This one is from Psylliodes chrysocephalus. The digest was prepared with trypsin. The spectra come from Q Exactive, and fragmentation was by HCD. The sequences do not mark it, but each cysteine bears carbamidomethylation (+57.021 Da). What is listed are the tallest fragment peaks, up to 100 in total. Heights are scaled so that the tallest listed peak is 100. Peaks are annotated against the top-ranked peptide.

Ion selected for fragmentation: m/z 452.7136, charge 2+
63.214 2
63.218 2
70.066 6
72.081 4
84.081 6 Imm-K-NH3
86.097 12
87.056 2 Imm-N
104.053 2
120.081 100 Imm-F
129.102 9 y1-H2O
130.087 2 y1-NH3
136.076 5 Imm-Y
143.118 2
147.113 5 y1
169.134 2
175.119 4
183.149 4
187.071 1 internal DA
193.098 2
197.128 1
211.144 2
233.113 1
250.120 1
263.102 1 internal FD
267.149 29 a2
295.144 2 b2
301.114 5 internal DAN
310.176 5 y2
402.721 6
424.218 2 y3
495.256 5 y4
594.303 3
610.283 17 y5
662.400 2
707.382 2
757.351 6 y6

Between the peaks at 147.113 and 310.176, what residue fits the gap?
Observed difference: 163.063. Matching residue: tyrosine (Y). Residue mass: 163.063.

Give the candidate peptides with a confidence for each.
FFDANYK, probability 99%